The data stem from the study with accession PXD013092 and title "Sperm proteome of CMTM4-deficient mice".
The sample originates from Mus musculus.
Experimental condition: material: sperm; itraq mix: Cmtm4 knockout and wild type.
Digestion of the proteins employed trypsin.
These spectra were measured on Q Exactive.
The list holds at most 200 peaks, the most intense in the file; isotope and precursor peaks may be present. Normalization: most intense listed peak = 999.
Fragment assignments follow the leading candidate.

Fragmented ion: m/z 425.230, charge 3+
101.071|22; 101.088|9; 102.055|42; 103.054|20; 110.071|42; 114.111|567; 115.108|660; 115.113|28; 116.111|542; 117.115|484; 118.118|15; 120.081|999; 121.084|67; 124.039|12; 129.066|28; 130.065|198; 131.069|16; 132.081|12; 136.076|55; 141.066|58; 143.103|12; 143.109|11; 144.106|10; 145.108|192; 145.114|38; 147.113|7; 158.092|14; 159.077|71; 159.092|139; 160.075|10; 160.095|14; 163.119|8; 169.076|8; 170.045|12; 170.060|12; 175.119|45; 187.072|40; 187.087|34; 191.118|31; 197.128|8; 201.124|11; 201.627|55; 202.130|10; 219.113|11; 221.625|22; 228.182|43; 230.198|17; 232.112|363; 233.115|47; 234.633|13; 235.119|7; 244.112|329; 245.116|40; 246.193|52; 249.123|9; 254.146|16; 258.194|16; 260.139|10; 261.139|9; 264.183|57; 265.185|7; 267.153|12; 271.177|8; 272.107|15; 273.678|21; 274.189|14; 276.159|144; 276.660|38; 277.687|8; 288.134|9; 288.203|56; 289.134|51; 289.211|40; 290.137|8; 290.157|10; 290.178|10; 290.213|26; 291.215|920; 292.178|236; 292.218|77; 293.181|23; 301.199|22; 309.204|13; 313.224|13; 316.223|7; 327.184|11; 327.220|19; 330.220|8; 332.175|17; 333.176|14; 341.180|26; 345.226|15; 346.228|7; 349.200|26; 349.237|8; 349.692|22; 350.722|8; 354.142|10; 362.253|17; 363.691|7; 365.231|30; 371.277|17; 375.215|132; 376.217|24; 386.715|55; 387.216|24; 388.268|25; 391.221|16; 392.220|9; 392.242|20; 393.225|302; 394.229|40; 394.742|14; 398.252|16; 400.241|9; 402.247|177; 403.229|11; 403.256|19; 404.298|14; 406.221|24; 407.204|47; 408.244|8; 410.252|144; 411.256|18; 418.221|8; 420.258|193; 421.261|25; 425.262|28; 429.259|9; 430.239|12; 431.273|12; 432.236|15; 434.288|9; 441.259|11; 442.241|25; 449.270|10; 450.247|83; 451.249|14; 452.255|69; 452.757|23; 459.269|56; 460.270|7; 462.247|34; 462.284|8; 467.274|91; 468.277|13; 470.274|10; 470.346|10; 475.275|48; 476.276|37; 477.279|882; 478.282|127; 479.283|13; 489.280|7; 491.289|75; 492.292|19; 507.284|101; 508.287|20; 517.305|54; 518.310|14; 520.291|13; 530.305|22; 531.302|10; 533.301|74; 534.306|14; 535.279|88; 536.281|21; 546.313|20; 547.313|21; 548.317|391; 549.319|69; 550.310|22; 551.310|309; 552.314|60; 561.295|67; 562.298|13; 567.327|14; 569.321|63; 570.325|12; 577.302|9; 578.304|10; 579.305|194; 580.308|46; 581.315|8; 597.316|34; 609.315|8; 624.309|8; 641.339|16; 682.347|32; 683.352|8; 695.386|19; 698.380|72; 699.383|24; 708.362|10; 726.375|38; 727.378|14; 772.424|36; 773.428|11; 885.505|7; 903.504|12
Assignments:
mz,ion
291.215,y1
420.258,y2
477.279,y3
548.317,y4
695.386,y5
292.178,b1
393.225,b2
579.305,b3
726.375,b4
274.189,y1-NH3
402.247,y2-H2O
403.229,y2-NH3
201.627,y2-H2O++
459.269,y3-H2O
530.305,y4-H2O
375.215,b2-H2O
561.295,b3-H2O
708.362,b4-H2O
264.183,a1
365.231,a2
551.310,a3
698.380,a4
101.071,internal AG-CO
129.066,internal AG
159.077,internal GE-CO
187.072,internal GE
191.118,internal FA-CO
219.113,internal FA
260.139,internal TW-CO
288.134,internal TW
102.055,E immonium
120.081,F immonium
159.092,W immonium
145.108,cleaved tag
114.111,reporter
115.108,reporter
115.113,reporter
116.111,reporter
117.115,reporter
118.118,reporter M+1
121.084,F immonium M+1
160.095,W immonium M+1
202.130,y2-H2O++ M+1
265.185,a1 M+1
292.218,y1 M+1
293.181,b1 M+1
376.217,b2-H2O M+1
394.229,b2 M+1
421.261,y2 M+1
460.270,y3-H2O M+1
478.282,y3 M+1
479.283,y3 M+2
549.319,y4 M+1
552.314,a3 M+1
562.298,b3-H2O M+1
580.308,b3 M+1
581.315,b3 M+2
699.383,a4 M+1
727.378,b4 M+1
Likeliest peptide: [iTRAQ4plex]-FTWFAGEK[iTRAQ4plex] - firm
Monoisotopic mass: 1272.6746 Da; Matched intensity: 67%; Taxon: Mus musculus; Observed mass: 1272.668 Da; Stretches of unproven order: none